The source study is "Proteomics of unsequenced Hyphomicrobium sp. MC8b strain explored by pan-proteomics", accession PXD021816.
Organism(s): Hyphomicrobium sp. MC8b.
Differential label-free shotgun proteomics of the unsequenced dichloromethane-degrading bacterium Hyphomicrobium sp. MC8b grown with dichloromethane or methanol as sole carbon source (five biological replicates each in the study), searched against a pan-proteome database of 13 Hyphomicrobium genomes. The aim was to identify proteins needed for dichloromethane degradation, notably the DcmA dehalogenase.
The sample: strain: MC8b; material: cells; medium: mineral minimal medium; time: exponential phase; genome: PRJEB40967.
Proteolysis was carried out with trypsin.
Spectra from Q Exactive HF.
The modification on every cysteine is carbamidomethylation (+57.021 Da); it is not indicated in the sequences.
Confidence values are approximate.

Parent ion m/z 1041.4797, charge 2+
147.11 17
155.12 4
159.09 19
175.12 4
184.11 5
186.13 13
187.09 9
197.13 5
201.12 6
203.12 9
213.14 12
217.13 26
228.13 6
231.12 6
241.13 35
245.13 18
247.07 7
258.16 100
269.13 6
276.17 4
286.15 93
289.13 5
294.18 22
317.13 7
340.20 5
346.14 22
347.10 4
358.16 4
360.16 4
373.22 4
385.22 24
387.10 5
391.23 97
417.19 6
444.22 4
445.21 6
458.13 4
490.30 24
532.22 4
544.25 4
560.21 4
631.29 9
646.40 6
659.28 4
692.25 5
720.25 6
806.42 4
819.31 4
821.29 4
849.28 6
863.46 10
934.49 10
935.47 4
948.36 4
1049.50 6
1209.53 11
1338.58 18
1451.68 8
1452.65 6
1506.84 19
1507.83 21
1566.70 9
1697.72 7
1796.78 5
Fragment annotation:
y1 +K 147.11
y2 +F 294.18
y3 +P 391.23
y4 +V 490.30
y6 +GV 646.40
y7 +C 806.42
y9 +AG 934.49
y10 +D 1049.50
y11 +C 1209.53
y12 +E 1338.58
y13 +I 1451.68
y14 +D 1566.70
y15 +M 1697.72
y16 +V 1796.78
b2 +WV 286.15
b3 +V 385.22
b5 +MD 631.29
y2-H2O 276.17
y3-H2O 373.22
a2 258.16
internal VP 197.13
internal VM-CO 203.12
internal PF-CO 217.13
internal VM 231.12
internal PF 245.13
internal MD 247.07
internal CGV 317.13
internal VMD 346.14
internal CDA 347.10
internal DIE 358.16
internal MDI 360.16
internal VVMD 445.21
imm(W) 159.09
Assignment: WVVMDIECDAGCGVVPFK
Chance of being right: 0.99
Other candidates: -
Monoisotopic mass: 2080.9420 Da | Error: +1.3 ppm | Explained intensity: 72% | Cleavages seen: 14 of 17 | Precursor neutral mass: 2080.945 Da | Order not shown by the fragments: W1-V2, A10-G11, G13-V14